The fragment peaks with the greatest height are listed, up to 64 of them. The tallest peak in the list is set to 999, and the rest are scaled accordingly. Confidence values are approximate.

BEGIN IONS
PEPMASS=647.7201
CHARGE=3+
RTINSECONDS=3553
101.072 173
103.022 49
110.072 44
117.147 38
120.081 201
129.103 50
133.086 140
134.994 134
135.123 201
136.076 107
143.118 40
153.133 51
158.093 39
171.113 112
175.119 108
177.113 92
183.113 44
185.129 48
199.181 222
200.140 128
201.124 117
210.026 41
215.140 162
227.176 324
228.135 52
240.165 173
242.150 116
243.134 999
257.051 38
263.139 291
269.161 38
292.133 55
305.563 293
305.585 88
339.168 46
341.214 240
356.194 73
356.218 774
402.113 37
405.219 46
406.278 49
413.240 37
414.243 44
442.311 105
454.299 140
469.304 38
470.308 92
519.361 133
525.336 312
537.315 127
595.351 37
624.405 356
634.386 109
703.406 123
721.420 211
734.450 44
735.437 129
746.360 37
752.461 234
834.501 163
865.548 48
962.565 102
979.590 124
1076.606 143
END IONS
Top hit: K[Label:13C(6)]SALLDSIQNLQVALTSK[Label:13C(6)]
Certainty: confident, 99%
Chemical formula: C72[13C]12H149N23O28
Precursor error: +2.0 ppm
Explained intensity: 39%
From protein: Collagen alpha-3(VI) chain (Col6a3, E9PWQ3)
Residues: 2463-2480
Organism: Mus musculus
Observed mass: 1940.138 Da
Order not fixed by the main ion series: K1-L4
Assigned peaks: 101.072: imm(Q), 135.123: y_1-H2O, 153.133: y_1, 171.113: y_3²⁺, 240.165: y_2, 341.214: y_3, 356.194: internal IQN, 406.278: b_4, 413.240: internal ALLD, 454.299: y_4, 519.361: b_5, 525.336: y_5, 595.351: b_11²⁺, 624.405: y_6, 634.386: b_6, 703.406: b_7-H2O, 721.420: b_7, 734.450: y_7-H2O, 735.437: y_7-NH3, 752.461: y_7, 834.501: b_8, 865.548: y_8, 962.565: b_9, 979.590: y_9, 1076.606: b_10

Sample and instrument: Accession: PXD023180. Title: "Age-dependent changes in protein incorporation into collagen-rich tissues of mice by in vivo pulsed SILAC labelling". Sample origin: Mus musculus. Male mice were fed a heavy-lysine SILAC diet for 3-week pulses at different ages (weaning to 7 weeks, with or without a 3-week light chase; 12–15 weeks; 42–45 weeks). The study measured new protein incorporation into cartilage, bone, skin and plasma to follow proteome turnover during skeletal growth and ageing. Sample details: treatment: pulsed SILAC heavy lysine diet. Proteolysis was carried out with trypsin. MS/MS fragmentation: HCD.